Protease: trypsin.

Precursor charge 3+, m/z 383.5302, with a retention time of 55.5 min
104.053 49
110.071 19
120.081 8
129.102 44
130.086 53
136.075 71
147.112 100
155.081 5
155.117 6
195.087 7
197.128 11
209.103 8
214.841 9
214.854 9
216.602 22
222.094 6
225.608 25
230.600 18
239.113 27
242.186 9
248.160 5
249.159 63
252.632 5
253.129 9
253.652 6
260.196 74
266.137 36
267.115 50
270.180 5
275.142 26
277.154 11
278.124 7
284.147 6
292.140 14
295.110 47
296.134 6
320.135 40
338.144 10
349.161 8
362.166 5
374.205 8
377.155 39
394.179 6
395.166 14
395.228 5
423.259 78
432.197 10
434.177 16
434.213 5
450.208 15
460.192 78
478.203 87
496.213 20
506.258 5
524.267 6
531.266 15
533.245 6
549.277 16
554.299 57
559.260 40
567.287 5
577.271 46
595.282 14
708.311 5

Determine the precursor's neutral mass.
Using (m/z − 1.00728) × 3, the mass is 1147.569 Da.

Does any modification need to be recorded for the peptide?
No reportable modification.

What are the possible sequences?
#1 EAHGTVMYIK | 0.99

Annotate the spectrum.
104.05 [immonium M], 110.07 [immonium H], 129.10 [y1-18], 130.09 [y1-17], 136.08 [immonium Y], 147.11 [y1], 195.09 [int HG], 209.10 [int AH], 242.19 [y2-18], 249.16 [int YI-28], 260.20 [y2], 267.12 [int MY-28], 277.15 [int YI], 278.12 [int HGT-18], 295.11 [int MY], 296.13 [int HGT], 320.14 [b3-18], 338.14 [b3], 377.16 [b4-18], 394.18 [int VMY], 395.17 [b4], 423.26 [y3], 478.20 [b5-18], 496.21 [b5], 554.30 [y4], 567.29 [a6], 577.27 [b6-18], 595.28 [b6], 708.31 [b7-18]